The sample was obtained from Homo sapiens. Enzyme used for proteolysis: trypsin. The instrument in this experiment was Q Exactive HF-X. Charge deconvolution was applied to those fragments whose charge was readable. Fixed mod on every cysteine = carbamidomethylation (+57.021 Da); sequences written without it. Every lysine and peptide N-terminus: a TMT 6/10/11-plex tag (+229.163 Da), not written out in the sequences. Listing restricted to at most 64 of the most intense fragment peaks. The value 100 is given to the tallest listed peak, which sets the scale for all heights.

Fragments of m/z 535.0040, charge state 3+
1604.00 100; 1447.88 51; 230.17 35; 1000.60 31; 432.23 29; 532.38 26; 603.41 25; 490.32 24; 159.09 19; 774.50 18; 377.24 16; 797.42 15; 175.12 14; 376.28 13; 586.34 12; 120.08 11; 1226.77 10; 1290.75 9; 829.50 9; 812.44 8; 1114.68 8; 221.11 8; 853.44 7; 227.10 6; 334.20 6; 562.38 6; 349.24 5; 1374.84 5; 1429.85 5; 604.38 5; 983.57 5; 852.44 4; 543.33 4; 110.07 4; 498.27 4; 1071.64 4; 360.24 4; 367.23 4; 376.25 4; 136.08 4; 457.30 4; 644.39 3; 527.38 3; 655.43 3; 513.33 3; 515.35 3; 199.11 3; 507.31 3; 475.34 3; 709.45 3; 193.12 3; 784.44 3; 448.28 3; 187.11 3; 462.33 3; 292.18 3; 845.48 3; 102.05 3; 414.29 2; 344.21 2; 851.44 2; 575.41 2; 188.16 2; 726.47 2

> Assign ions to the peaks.
230.17 whole tag | 1000.60 y6 | 532.38 y2 | 603.41 b3 | 490.32 b2 | 774.50 y4 | 377.24 b1 | 175.12 y1 | 120.08 Imm-F | 1226.77 y8 | 829.50 b5 | 349.24 a1 | 983.57 y6-NH3 | 1071.64 b7 | 644.39 y3-NH3 | 515.35 y2-NH3 | 462.33 a2 | 102.05 Imm-E | 575.41 a3

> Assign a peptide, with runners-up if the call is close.
FLLPELEKR (confident)

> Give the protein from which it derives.
FYVE, RhoGEF and PH domain-containing protein 1 (FGD1, P98174), residues 435 to 443; it is shared, with other genes numbering 1.

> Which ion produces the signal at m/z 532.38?
Peak m/z 532.38 -> y2: the last 2 residues (KR), charge 1+.

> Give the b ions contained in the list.
b1, b2, b3, b5 and b7.

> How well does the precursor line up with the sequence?
That is an error of -0.6 ppm, since the calculated m/z is 535.0043.